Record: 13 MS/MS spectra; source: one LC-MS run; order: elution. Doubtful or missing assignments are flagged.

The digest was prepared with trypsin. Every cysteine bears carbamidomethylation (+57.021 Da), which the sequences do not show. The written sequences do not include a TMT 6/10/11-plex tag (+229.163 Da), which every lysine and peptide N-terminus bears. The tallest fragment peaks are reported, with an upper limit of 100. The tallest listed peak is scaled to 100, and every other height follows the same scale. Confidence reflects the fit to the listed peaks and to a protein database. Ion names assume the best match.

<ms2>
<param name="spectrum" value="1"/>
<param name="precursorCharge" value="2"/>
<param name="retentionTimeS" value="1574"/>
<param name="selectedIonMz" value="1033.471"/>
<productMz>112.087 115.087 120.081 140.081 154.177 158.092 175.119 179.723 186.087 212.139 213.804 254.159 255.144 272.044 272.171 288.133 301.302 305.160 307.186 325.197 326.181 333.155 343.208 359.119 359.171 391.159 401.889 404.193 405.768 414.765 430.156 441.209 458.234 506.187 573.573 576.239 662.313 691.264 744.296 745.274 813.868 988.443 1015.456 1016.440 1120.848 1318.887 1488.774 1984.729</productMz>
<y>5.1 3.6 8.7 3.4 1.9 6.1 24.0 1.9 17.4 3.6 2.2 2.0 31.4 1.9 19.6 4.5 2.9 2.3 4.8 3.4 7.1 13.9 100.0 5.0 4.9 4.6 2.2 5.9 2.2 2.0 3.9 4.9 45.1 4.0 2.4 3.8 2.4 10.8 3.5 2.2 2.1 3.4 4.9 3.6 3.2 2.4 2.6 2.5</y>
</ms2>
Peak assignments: none
Candidates: not identified

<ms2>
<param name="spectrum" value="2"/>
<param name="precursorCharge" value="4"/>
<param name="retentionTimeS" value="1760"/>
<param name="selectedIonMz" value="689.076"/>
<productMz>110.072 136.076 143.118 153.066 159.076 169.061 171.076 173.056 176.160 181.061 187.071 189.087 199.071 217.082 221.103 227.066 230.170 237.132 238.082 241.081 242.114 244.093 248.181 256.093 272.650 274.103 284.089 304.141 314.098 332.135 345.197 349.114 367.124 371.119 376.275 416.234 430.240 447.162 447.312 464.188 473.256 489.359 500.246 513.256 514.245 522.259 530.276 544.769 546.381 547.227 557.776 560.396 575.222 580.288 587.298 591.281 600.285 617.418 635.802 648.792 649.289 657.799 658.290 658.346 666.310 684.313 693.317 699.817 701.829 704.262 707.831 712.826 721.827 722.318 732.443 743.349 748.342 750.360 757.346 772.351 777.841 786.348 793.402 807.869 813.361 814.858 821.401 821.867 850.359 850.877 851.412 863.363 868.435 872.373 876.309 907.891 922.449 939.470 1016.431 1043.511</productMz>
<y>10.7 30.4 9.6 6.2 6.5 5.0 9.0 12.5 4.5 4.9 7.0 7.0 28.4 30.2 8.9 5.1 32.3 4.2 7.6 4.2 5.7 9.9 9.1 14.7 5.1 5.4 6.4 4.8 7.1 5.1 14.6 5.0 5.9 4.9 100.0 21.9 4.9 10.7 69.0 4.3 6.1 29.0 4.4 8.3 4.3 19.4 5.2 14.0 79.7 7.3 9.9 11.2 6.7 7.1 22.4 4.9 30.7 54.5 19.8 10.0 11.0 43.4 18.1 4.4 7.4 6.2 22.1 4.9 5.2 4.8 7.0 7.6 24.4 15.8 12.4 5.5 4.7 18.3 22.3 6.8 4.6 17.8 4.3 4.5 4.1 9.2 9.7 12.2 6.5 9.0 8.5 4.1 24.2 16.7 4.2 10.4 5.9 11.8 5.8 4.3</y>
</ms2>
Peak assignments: none
Candidates: unidentified

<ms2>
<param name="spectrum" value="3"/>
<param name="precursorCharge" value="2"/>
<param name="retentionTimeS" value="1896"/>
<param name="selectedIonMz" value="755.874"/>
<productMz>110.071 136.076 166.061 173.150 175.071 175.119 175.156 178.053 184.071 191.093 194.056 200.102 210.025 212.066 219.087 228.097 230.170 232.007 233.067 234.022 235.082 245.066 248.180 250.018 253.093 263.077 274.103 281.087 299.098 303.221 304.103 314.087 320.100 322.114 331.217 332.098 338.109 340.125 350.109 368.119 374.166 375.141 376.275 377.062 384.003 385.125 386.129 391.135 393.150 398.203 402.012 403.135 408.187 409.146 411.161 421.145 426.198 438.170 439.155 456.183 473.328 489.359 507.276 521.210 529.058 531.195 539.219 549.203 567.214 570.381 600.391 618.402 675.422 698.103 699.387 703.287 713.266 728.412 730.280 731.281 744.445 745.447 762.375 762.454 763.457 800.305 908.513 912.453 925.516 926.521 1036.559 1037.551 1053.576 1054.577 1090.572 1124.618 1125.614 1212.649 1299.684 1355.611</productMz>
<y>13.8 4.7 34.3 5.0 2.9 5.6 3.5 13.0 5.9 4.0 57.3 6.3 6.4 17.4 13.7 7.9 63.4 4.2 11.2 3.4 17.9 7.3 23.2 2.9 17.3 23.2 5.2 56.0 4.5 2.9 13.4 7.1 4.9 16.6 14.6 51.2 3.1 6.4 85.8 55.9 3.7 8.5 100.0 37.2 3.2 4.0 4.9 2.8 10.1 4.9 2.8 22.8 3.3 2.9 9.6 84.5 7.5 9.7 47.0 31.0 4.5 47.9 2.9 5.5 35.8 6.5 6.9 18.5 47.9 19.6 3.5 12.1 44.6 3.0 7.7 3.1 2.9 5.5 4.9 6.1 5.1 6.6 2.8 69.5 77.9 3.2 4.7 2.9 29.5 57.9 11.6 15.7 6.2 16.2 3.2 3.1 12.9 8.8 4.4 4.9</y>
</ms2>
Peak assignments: none
Candidates: no reliable match

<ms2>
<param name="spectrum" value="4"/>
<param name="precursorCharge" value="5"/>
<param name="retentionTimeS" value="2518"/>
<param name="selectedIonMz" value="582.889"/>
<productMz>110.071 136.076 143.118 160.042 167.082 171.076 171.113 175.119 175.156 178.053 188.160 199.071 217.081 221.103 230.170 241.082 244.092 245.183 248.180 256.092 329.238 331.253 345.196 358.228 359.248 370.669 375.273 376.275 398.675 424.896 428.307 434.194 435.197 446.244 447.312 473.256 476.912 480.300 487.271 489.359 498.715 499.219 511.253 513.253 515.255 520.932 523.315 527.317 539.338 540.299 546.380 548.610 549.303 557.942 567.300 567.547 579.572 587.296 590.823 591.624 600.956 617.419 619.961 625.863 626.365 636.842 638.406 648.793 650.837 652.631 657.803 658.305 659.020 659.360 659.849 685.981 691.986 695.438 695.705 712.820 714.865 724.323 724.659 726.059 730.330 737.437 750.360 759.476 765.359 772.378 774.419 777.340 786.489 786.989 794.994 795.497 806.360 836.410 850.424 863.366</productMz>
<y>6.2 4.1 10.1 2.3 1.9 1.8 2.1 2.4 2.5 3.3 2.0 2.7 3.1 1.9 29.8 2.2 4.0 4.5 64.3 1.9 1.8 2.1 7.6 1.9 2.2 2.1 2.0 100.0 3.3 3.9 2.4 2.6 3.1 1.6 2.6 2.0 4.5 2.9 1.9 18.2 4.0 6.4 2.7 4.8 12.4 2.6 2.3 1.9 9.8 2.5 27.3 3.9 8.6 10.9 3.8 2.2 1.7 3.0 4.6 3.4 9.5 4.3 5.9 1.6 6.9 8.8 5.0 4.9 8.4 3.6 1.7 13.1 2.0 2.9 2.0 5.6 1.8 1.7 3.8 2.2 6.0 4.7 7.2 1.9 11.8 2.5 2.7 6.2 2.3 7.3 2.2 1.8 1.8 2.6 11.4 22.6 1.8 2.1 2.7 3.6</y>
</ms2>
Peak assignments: none
Candidates: no peptide assigned

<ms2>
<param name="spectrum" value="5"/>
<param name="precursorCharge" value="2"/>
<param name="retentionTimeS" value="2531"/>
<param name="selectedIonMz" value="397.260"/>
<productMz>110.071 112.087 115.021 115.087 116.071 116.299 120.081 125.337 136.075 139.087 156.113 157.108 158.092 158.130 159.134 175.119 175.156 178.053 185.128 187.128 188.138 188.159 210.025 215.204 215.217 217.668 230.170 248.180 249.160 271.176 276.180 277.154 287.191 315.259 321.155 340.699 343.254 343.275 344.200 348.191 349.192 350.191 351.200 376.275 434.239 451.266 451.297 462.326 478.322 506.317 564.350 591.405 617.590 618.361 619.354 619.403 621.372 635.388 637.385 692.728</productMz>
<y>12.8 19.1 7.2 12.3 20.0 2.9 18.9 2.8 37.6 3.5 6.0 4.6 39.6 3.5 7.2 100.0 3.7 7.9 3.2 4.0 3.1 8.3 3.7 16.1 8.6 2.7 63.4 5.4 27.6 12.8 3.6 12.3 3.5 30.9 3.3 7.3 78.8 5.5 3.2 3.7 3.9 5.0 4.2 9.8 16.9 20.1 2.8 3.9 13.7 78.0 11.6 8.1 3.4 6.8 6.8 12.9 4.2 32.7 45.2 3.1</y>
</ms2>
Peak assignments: none
Candidates: not identified

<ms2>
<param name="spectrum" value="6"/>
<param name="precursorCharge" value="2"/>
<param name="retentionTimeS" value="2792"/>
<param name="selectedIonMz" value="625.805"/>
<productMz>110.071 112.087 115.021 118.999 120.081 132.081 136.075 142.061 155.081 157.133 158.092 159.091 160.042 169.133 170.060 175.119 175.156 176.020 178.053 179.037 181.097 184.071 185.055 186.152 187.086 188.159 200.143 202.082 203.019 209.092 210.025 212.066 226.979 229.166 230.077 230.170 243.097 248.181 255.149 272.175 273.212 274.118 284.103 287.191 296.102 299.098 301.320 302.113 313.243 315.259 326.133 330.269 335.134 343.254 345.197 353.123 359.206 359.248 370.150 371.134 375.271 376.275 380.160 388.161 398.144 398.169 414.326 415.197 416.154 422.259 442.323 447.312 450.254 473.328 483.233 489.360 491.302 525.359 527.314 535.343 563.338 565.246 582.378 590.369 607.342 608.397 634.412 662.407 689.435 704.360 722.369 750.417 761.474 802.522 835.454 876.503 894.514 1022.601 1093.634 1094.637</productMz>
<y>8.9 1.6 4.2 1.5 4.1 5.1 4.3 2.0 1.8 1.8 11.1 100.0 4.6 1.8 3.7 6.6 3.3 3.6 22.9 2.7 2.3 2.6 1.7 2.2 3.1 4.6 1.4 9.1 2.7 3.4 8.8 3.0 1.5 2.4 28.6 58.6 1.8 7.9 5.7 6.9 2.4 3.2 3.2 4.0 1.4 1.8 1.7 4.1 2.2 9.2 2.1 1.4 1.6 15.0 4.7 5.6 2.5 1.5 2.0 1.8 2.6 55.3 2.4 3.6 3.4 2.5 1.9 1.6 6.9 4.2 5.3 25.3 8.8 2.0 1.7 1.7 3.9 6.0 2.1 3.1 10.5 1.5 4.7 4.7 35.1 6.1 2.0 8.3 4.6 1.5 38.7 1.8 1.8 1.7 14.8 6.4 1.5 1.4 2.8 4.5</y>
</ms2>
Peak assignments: none
Candidates: no reliable match
Part of the spectrum fits: GYIVVDK, 2+, precursor 626.39. Ions: y1 376.275, b2 450.254, y2 491.302, b3 563.338, y3 590.369, b4 662.407, y4 689.435, b5 761.474, y5 802.522, b6 876.503

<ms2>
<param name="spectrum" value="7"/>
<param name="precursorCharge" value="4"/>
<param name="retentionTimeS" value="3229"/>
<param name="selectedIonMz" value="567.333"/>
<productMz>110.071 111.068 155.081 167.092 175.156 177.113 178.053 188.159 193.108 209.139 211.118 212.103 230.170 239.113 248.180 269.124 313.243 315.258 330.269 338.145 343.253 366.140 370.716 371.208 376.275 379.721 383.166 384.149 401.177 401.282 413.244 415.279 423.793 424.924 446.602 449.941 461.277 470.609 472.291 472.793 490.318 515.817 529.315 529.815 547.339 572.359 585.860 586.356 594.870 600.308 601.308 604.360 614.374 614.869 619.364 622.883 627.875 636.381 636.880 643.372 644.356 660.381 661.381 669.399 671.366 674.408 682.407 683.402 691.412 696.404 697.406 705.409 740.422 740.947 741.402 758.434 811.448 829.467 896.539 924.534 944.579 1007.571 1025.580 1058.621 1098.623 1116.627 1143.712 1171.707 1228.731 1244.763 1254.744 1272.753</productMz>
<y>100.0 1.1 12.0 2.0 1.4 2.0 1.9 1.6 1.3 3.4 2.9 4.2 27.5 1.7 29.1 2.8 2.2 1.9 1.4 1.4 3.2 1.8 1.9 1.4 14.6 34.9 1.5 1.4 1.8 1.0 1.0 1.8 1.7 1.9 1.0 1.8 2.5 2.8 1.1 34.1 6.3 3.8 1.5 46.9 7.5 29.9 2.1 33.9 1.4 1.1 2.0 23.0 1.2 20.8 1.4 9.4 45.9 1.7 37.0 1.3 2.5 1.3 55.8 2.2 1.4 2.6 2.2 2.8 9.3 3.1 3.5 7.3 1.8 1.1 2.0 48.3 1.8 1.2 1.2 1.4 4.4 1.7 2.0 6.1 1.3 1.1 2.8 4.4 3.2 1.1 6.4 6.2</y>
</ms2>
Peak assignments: none
Candidates: unknown

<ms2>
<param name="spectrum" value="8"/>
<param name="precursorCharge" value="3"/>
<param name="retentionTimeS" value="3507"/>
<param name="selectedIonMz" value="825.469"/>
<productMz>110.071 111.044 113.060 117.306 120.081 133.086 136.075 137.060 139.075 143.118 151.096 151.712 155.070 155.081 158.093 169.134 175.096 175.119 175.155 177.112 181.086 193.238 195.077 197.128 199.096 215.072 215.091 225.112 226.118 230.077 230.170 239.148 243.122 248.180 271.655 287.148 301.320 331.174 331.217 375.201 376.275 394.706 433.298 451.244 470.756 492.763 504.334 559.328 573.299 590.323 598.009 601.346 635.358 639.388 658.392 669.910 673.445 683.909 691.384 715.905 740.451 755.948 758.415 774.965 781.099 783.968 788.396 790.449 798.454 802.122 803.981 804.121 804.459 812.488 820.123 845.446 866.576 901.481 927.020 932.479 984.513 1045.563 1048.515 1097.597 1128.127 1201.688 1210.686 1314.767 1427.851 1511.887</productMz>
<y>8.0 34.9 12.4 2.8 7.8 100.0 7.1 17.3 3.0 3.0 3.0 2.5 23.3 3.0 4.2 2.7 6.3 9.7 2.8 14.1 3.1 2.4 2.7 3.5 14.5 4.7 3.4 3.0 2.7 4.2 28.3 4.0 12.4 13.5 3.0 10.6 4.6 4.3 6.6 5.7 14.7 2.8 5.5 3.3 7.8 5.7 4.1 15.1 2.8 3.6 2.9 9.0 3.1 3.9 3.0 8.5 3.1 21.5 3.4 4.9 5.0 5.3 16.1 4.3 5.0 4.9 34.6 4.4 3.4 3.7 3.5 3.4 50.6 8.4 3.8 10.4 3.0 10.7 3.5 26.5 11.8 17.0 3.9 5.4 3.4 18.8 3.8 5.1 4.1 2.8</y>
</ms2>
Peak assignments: none
Candidates: unidentified

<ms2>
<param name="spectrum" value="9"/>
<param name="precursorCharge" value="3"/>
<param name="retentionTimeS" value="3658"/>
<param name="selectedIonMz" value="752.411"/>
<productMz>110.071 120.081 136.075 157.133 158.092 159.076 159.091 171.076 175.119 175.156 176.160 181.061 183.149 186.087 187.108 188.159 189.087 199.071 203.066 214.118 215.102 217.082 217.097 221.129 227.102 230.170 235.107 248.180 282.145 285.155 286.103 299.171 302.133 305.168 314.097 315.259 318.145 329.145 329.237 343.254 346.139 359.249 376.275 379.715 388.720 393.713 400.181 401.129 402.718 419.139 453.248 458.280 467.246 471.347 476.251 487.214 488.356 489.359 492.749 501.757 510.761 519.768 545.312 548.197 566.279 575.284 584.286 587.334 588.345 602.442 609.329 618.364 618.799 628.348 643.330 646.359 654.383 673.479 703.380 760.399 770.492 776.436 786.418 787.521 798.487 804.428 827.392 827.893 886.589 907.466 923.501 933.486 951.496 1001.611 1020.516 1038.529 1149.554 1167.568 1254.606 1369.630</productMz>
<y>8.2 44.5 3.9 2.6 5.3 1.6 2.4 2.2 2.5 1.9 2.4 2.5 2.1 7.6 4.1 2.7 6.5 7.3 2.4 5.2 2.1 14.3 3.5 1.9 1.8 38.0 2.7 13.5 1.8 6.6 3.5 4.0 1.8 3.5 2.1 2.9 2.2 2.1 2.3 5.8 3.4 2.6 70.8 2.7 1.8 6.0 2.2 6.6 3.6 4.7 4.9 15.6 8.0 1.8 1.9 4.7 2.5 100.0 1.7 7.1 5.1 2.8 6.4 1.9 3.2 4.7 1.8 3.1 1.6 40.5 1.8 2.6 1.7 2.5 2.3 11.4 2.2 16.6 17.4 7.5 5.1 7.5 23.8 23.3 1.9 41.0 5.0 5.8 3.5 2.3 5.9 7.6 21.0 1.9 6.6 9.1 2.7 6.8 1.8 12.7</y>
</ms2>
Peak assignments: none
Candidates: not identified

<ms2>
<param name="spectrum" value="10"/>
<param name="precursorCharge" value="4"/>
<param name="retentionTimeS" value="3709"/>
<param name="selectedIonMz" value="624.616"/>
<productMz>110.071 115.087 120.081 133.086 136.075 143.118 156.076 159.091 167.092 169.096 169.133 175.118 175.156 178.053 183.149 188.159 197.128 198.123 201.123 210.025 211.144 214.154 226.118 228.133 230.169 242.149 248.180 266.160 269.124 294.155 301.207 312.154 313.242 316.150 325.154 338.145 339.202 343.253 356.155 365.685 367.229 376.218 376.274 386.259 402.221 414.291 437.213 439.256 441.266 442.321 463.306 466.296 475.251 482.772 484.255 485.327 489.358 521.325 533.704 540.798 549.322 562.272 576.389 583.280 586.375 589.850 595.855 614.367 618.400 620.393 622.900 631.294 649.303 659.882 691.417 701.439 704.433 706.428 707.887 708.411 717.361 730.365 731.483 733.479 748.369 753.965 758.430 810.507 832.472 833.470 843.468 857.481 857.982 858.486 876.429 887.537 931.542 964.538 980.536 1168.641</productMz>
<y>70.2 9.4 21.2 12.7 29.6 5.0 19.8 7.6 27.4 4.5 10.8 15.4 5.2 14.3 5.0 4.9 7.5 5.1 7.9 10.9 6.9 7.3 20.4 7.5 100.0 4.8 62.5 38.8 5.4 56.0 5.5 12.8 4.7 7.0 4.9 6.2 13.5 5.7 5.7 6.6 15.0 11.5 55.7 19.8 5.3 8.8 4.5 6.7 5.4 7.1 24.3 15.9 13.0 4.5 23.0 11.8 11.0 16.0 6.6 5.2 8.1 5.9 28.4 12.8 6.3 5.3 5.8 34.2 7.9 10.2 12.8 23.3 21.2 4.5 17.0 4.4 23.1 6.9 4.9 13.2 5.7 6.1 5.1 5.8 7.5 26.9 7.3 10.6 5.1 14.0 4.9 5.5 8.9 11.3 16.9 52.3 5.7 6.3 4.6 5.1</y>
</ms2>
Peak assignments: none
Candidates: no reliable match

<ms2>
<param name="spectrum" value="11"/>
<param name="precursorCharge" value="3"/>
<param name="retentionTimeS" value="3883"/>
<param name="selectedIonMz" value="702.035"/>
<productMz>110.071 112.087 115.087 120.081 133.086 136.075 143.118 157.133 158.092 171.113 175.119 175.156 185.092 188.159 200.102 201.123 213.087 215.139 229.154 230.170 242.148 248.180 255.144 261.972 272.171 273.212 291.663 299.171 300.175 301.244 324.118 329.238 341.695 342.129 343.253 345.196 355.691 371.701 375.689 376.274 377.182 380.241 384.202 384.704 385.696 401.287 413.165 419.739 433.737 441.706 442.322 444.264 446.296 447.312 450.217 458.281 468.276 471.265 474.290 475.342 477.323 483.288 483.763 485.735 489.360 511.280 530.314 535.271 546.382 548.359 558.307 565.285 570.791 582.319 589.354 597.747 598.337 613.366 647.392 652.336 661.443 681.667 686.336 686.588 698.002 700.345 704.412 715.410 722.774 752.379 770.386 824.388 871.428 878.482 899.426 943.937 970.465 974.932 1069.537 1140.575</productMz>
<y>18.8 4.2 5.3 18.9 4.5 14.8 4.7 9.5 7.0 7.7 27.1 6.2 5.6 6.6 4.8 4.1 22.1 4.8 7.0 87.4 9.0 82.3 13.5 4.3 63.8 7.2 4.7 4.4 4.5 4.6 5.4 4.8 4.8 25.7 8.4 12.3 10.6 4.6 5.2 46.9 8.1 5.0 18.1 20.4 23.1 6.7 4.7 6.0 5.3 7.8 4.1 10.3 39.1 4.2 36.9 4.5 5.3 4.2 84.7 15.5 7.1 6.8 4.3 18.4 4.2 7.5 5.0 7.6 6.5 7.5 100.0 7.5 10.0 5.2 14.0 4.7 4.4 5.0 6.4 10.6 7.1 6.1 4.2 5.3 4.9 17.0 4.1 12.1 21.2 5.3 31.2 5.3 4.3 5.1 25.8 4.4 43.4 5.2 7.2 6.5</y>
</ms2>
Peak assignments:
imm H 110.071
imm R-NH3 112.087
imm F 120.081
imm Y 136.075
y1-NH3 158.092
y1 175.119
intact tag 230.170
b3^2 291.663
b4^2 355.691
b5-NH3^2 375.689
b5^2 384.202
y3 401.287
b6^2 433.737
b2 468.276
b3 582.319
y5 613.366
Candidates:
1. THNQGVFDVYTPDILR (30%)
2. other (70%)

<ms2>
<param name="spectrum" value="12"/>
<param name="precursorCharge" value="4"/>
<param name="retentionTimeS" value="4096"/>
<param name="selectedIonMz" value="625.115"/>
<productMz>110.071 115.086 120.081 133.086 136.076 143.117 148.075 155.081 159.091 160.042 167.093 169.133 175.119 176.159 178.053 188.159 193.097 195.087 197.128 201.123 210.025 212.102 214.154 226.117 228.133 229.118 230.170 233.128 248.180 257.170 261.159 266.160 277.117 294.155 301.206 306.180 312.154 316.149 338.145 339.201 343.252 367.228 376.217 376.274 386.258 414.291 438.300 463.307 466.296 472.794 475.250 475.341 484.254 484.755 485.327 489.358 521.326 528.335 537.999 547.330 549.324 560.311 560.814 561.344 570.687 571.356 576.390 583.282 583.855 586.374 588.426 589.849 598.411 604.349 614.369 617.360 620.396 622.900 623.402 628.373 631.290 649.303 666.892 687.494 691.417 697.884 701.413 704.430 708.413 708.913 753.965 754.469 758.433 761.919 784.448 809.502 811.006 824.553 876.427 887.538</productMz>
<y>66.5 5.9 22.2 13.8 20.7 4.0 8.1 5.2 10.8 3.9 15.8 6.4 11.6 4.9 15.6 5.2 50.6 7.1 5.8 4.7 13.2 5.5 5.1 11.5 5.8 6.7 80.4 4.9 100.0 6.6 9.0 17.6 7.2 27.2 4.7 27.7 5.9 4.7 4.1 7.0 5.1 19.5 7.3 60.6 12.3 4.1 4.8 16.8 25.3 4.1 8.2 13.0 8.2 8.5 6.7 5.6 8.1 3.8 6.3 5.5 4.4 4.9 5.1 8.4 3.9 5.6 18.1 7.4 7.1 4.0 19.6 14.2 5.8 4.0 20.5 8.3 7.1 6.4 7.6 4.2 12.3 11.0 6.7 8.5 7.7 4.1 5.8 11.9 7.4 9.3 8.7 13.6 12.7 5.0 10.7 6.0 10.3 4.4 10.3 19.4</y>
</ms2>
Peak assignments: none
Candidates: no reliable match

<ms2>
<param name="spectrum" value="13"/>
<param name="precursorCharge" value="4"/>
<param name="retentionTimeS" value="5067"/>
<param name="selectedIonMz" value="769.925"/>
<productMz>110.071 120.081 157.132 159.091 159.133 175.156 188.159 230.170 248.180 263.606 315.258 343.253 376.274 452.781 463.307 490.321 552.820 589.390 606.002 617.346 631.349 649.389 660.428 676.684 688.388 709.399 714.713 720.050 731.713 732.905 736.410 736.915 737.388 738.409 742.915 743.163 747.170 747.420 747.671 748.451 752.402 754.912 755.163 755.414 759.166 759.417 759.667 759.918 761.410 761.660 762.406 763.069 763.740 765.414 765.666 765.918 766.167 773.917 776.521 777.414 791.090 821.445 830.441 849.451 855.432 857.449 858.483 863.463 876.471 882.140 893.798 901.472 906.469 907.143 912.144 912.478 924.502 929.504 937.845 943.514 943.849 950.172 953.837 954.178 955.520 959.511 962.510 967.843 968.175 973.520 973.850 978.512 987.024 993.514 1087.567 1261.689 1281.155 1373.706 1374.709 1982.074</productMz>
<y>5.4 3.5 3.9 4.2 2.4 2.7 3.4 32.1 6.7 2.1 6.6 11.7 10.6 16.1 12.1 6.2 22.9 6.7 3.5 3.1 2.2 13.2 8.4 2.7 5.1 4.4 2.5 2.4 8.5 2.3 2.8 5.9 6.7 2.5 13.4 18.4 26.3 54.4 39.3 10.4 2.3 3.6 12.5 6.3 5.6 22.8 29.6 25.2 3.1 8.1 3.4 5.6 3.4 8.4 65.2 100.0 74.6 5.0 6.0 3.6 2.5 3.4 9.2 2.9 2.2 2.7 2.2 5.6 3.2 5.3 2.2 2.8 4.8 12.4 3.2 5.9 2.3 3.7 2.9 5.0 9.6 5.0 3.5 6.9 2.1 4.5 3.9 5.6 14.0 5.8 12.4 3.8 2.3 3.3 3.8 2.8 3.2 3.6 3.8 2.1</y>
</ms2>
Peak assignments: none
Candidates: none found